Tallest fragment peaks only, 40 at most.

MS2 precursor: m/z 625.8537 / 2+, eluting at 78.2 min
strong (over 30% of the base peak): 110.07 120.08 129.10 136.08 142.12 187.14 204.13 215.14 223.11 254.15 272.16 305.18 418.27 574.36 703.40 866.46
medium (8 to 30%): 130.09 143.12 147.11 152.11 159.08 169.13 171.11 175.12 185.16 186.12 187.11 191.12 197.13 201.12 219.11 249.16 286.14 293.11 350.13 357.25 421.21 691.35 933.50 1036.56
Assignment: LTGLYEGVLTGK (99%)
Mods: none
Theoretical neutral mass: 1249.6918 Da
Backbone bonds with an ion: 9 of 11
Neutral mass: 1249.693 Da
Fragment annotation:
y1-H2O+: 129.10
y1-NH3+: 130.09
imm(Y): 136.08
internal-GL-CO: 143.12
y1+: 147.11
internal-TG: 159.08
internal-GL: 171.11
y2-H2O+: 186.12
y2-NH3+: 187.11
a2+: 187.14
b2-H2O+: 197.13
y2+: 204.13
b2+: 215.14
b3-H2O+: 254.15
b3+: 272.16
internal-EGV: 286.14
internal-YE: 293.11
y3+: 305.18
internal-YEG: 350.13
y4+: 418.27
y6+: 574.36
y7+: 703.40
y8+: 866.46
y10+: 1036.56

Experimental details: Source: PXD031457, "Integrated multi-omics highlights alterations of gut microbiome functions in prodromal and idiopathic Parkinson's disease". Sample conditions: organism: human gut metagenome; material: feces. Digestion protease: trypsin. The peptides were measured on Q Exactive HF.